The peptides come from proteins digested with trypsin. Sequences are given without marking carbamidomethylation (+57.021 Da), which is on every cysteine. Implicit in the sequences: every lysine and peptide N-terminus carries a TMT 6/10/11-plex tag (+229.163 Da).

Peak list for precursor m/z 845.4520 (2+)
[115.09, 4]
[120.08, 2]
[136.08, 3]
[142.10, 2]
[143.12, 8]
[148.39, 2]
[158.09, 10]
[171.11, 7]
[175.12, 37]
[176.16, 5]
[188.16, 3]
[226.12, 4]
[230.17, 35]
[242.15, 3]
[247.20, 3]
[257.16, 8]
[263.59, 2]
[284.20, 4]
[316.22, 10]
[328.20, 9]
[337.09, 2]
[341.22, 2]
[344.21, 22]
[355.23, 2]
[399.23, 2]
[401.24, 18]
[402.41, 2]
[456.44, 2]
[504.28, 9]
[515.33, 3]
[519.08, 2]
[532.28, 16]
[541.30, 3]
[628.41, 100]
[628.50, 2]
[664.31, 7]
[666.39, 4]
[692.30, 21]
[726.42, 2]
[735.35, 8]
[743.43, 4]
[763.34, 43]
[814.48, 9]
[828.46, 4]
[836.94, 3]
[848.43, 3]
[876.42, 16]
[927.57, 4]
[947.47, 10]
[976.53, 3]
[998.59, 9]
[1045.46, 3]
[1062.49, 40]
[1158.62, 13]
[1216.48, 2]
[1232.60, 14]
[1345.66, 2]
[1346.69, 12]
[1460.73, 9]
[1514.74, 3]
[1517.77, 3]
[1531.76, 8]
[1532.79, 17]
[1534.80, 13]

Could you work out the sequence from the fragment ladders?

With a charge of 2+, the precursor at m/z 845.4520 amounts to 1688.889 Da as a neutral molecule.

The y series is read from the C-terminus and starts from water plus a proton (19.018):
y1 175.12: +156.10 = R
y 515.33: +340.21 = an open gap
y 628.41: +113.08 = L/I
y 743.43: +115.02 = D
y 814.48: +71.05 = A
y 927.57: +113.09 = L/I
y 998.59: +71.02 = A
y 1158.62: +160.03 = C(+57.02)
y 1346.69: +188.07 = a gap that fits G + M, or S + T (order open)
Step from the last y ion to MH+: 343.21 = N with the terminal +229.16

b series, N-terminal residue first, counted from a proton (1.007):
b1 344.21: +343.20 = N with the terminal +229.16
b2 401.24: +57.03 = G
b3 532.28: +131.04 = M
b4 692.30: +160.02 = C(+57.02)
b5 763.34: +71.04 = A
b6 876.42: +113.08 = L/I
b7 947.47: +71.05 = A
b8 1062.49: +115.02 = D
b10 1232.60: +170.11 = a gap that fits A + V, or G + L/I (order open)

The complement of y 515.33 lies 57.03 from b 1232.60: G
The complement of y 175.12 lies 283.18 from b 1232.60: an open gap

Putting the steps together: NGMCALADLG<283.18>R. This is not a full sequence. Any L could be I.

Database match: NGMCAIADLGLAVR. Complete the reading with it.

Gap 283.18 -> LAV (283.190)
Its calculated mass is 1688.890 Da, and the precursor gives 1688.889.

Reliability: confident
Ions assigned: int(LG-CO) (143.12) | y1-NH3 (158.09) | int(LG) (171.11) | y1 (175.12) | tag ion (230.17) | int(GLA) (242.15) | y2-NH3 (257.16) | int(LGL) (284.20) | a1 (316.22) | y3-NH3 (328.20) | int(GLAV) (341.22) | b1 (344.21) | int(LGLA) (355.23) | y8-NH3 2+ (399.23) | b2 (401.24) | a3 (504.28) | y5 (515.33) | b3 (532.28) | y6 (628.41) | a4 (664.31) | b4 (692.30) | y7-NH3 (726.42) | a5 (735.35) | y7 (743.43) | b5 (763.34) | y8 (814.48) | parent-NH3 2+ (836.94) | a6 (848.43) | b6 (876.42) | y9 (927.57) | b7 (947.47) | y10 (998.59) | b8-NH3 (1045.46) | b8 (1062.49) | y11 (1158.62) | b10 (1232.60) | b11 (1345.66) | y13 (1346.69)